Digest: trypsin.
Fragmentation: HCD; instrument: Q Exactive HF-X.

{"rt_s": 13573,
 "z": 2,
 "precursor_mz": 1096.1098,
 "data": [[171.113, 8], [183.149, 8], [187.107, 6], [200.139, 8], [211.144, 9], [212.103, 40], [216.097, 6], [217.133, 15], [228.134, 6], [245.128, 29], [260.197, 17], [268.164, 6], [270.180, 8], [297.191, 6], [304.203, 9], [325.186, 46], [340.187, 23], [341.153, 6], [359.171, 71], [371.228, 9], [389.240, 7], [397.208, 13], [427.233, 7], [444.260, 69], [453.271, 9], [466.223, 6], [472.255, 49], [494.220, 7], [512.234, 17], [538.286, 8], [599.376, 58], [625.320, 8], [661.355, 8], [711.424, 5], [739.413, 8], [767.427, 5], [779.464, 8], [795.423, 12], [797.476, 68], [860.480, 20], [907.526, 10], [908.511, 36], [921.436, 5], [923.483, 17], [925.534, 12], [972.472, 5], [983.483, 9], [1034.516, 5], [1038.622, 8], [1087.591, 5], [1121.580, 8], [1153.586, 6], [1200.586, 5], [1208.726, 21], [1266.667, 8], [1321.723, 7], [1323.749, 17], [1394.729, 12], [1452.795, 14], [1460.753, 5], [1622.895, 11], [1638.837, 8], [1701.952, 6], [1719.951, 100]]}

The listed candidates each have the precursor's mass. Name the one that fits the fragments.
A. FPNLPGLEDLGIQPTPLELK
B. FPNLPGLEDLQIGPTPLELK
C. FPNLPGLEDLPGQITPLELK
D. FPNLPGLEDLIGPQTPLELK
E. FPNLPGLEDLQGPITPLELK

It is A, FPNLPGLEDLGIQPTPLELK. Ion types: b and y; matched: 20 for A, 16 for B, 14 for C, 16 for D and 14 for E.

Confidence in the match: 99%
Assignments:
  171.11 int GL
  183.15 int LP-CO
  200.14 int NL-CO
  211.14 int LP
  212.10 int PN
  217.13 a2+
  228.13 int NL
  245.13 b2+
  260.20 y2+
  268.16 int LPG
  325.19 int PNL
  340.19 int PLE
  359.17 b3+
  371.23 y3-H2O+
  389.24 y3+
  397.21 int PGLE
  444.26 a4+
  453.27 int PLEL
  472.26 b4+
  512.23 int PGLED
  538.29 int PTPLE
  599.38 y5+
  625.32 int PGLEDL
  739.41 b7+
  779.46 y7-H2O+
  797.48 y7+
  860.48 y16++
  907.53 y8-H2O+
  908.51 y8-NH3+
  925.53 y8+
  983.48 b9+
  1038.62 y9+
  1087.59 p-NH3++
  1153.59 b11+
  1208.73 y11+
  1266.67 b12+
  1323.75 y12+
  1394.73 b13+
  1452.80 y13+
  1622.90 y15+
  1701.95 y16-H2O+
  1719.95 y16+